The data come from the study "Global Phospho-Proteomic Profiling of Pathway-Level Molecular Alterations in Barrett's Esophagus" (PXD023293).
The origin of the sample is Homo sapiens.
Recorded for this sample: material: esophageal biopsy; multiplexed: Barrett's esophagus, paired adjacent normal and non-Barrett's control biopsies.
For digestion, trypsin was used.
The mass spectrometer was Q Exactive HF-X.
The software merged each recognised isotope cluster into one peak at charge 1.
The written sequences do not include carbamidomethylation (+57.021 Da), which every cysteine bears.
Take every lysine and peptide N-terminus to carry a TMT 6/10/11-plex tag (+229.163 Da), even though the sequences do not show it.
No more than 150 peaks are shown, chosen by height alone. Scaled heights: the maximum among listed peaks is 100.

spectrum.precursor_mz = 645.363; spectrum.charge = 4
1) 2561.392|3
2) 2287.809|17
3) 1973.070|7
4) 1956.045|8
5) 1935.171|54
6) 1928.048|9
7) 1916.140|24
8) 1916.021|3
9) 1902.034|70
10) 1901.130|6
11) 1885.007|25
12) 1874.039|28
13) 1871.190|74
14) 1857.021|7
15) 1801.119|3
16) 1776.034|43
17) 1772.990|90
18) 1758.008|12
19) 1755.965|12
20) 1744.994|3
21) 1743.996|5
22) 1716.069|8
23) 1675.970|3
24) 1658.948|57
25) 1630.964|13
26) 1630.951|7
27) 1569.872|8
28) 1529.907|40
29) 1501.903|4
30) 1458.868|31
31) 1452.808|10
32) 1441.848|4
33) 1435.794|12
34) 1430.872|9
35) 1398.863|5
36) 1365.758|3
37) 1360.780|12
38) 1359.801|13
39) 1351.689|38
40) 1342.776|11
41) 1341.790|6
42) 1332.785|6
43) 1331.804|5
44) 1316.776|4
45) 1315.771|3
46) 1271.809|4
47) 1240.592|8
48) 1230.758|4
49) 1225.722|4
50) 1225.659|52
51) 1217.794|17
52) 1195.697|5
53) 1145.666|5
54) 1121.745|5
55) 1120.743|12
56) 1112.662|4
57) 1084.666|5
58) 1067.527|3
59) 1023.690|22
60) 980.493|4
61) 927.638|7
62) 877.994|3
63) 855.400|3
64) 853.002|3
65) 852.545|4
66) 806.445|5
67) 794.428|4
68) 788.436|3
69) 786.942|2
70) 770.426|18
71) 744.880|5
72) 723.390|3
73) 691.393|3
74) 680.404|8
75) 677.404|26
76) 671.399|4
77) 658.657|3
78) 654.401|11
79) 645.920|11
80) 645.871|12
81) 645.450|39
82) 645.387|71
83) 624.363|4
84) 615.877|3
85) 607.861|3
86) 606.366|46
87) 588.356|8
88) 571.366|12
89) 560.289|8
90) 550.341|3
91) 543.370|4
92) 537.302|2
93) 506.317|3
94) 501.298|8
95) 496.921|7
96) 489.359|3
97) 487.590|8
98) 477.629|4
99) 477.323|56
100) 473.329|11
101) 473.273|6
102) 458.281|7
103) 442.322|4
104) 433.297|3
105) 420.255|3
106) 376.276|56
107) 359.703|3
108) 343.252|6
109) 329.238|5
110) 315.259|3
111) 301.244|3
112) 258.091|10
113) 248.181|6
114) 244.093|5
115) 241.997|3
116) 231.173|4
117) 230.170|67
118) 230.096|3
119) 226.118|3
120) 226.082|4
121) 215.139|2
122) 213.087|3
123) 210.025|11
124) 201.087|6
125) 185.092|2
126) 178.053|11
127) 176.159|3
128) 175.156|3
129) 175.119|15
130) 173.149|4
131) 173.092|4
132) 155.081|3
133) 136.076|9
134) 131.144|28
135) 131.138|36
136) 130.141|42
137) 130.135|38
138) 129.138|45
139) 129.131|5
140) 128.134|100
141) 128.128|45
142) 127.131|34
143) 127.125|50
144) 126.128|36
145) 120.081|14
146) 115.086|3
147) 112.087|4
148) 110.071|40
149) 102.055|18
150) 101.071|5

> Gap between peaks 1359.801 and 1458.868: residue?
Spacing 99.067 -> valine (V), residue mass 99.068.

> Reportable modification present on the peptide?
No, none.

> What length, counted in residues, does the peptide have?
Its length is 17 residues.

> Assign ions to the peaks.
376.276 is y1 | 477.323 is y2 | 606.366 is y3 | 677.404 is y4 | 806.445 is y5 | 501.298 is b2 | 1145.666 is b6 | 420.255 is b7 3+ | 1359.801 is b8 | 680.404 is b8 2+ | 1458.868 is b9 | 1529.907 is b10 | 1658.948 is b11 | 1772.990 is b12 | 1902.034 is b13 | 1973.070 is b14 | 588.356 is y3-H2O | 788.436 is y5-H2O | 1341.790 is b8-H2O | 1342.776 is b8-NH3 | 671.399 is b8-H2O 2+ | 1441.848 is b9-NH3 | 1755.965 is b12-NH3 | 877.994 is b12-H2O 2+ | 1885.007 is b13-NH3 | 1956.045 is b14-NH3 | 1331.804 is a8 | 1430.872 is a9 | 1501.903 is a10 | 1630.951 is a11 | 1744.994 is a12 | 1874.039 is a13 | 102.055 is imm E | 112.087 is imm R-NH3 | 230.170 is whole tag | 126.128 is tag reporter | 127.125 is tag reporter | 127.131 is tag reporter | 128.128 is tag reporter | 128.134 is tag reporter | 129.131 is tag reporter | 129.138 is tag reporter | 130.135 is tag reporter | 130.141 is tag reporter | 131.138 is tag reporter | 131.144 is tag reporter | 231.173 is whole tag isotope

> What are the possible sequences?
RDTGEKLTVAENEAETK (firm, 99%)

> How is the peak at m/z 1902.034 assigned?
The peak at m/z 1902.034 is the ion b13, which here means the first 13 residues (RDTGEKLTVAENE), charge 1+.

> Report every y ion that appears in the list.
y1, y2, y3, y4 and y5.

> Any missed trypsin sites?
The count is 2, after R1 and K6.